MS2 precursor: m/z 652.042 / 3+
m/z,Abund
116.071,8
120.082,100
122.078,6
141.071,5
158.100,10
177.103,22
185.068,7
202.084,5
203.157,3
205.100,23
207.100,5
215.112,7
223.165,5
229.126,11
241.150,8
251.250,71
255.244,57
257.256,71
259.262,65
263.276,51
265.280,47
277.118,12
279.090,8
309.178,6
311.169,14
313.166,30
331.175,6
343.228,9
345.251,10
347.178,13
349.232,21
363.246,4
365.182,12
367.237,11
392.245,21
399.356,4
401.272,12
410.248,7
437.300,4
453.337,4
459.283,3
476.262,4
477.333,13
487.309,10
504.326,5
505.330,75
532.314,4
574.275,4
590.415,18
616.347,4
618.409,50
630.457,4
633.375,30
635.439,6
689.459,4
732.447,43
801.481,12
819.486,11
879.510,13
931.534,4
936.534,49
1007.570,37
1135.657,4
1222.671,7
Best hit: (+304.21)-SLINSQAGFVTMILR, very high
Modifications: a TMTpro tag on the N-terminus; Formula: C81[13C]7H149N21[15N]2O24S; Theoretical neutral mass: 1953.1042 Da; Matched intensity: 40%; Backbone bonds with an ion: 10 of 14; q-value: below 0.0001; Neutral mass: 1953.104 Da; Order not fixed by the main ion series: T11-R15
What each peak is: 120.082 -> immonium F, 505.330 -> b2, 618.409 -> b3, 936.534 -> y8, 732.447 -> b4, 1007.570 -> y9, 633.375 -> y5, 392.245 -> b1, 590.415 -> a3, 477.333 -> a2, 879.510 -> y7, 801.481 -> b5-H2O, 819.486 -> b5, 1222.671 -> b9, 616.347 -> y5-NH3

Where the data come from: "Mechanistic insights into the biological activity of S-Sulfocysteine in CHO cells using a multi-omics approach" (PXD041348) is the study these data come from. The sample analysed here came from Cricetulus griseus. The sample: run type: fraction series; strain: CHO-K1 GS; material: cells; extract: tryptic peptides, high pH reversed-phase fraction; fraction: fraction 4. The protease used was trypsin. Source instrument: timsTOF Pro.